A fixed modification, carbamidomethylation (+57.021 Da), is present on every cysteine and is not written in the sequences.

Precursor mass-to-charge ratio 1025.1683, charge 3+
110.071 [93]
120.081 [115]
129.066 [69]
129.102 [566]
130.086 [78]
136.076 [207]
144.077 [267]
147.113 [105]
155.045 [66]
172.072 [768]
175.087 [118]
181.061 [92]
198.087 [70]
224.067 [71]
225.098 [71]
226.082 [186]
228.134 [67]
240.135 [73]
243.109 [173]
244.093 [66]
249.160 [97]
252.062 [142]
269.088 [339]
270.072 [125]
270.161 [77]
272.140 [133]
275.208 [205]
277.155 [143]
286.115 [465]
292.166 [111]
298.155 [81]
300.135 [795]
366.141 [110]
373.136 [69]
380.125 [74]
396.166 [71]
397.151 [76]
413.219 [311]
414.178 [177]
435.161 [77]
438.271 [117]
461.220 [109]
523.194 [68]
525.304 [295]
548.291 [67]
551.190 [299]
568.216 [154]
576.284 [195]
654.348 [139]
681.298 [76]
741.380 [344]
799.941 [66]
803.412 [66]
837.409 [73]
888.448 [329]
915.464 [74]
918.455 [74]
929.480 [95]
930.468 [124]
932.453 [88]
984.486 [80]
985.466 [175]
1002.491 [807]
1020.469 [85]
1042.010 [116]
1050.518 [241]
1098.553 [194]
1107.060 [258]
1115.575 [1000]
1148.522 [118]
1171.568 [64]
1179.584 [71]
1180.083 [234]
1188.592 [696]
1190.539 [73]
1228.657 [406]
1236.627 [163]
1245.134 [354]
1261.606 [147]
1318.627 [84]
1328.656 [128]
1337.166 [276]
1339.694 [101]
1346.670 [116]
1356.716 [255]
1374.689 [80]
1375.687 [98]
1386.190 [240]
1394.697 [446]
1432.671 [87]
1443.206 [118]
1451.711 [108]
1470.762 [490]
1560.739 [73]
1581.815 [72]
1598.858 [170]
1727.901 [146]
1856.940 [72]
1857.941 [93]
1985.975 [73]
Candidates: {"(+42.01)-QN(+0.98)PW(+15.99)IYLNEEEKNQILNFSESYKK": "moderate", "(+42.01)-Q(+0.98)NPW(+15.99)IYLNEEEKNQILNFSESYKK": "very weak"}
The site of the modification is ambiguous.
What each peak is under the best match:
- F immonium, 120.081
- y(1)-H2O, 129.102
- y(1)-NH3, 130.086
- Y immonium, 136.076
- y(1), 147.113
- NE-H2O internal, 226.082
- LN internal, 228.134
- NQ internal, 243.109
- NE internal, 244.093
- IY-CO internal, 249.160
- PW(+15.99)-CO internal, 272.140
- y(2), 275.208
- IY internal, 277.155
- YK internal, 292.166
- PW(+15.99) internal, 300.135
- NEE internal, 373.136
- PW(+15.99)I internal, 413.219
- y(3), 438.271
- y(4), 525.304
- PW(+15.99)IY internal, 576.284
- y(5), 654.348
- y(6), 741.380
- PW(+15.99)IYLN internal, 803.412
- y(7), 888.448
- y(8)-H2O, 984.486
- y(8)-NH3, 985.466
- y(8), 1002.491
- y(17)-NH3++, 1042.010
- y(17)++, 1050.518
- y(9)-NH3, 1098.553
- y(18)++, 1107.060
- y(9), 1115.575
- y(19)-H2O++, 1179.584
- y(19)-NH3++, 1180.083
- y(19)++, 1188.592
- y(10), 1228.657
- y(20)-NH3++, 1236.627
- y(20)++, 1245.134
- y(21)-H2O++, 1337.166
- y(11)-NH3, 1339.694
- y(11), 1356.716
- y(22)-NH3++, 1386.190
- y(22)++, 1394.697
- y(23)-H2O++, 1443.206
- y(12), 1470.762
- y(13), 1598.858
- y(14), 1727.901
- y(15), 1856.940
- y(15) 13C, 1857.941
- y(16), 1985.975

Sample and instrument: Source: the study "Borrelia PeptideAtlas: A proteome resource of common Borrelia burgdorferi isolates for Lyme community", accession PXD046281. Organism of origin: Borreliella burgdorferi. Conditions of this sample: run type: fraction series; strain: B31-5A4; extract: total proteome, high pH reversed-phase fractionation; fraction: fraction 6.